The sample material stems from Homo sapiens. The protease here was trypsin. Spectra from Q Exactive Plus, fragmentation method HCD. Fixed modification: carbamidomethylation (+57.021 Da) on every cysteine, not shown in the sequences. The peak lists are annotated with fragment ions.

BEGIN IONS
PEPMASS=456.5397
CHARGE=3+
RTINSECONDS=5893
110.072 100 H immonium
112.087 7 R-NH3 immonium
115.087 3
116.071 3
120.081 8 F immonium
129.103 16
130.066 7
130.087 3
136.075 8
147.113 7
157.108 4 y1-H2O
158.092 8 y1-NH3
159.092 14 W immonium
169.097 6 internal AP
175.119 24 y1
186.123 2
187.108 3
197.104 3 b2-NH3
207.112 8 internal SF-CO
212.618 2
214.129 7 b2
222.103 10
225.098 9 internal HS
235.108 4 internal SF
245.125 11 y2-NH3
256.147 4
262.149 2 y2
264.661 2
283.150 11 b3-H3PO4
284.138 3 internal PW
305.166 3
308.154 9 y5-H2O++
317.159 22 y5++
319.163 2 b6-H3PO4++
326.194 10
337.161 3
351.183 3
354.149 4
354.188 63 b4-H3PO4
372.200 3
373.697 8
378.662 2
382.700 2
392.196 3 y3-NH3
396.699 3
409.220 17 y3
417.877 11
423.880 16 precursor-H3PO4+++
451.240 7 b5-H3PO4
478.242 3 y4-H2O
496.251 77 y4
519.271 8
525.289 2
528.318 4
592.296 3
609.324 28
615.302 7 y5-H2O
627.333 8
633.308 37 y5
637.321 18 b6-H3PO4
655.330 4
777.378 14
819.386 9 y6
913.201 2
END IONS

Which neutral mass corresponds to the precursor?
Evaluating 3 × (m/z − 1.00728) gives 1366.597 Da.

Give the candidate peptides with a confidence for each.
  RGS[Phospho]APWHSFSR, 99%

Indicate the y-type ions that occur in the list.
y1, y2, y3, y4, y5 and y6.

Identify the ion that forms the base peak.
The ion at m/z 110.072 is H immonium, corresponding to the immonium ion of histidine.

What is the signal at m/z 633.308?
It is y5 at m/z 633.308: the last 5 residues (HSFSR), charge 1+.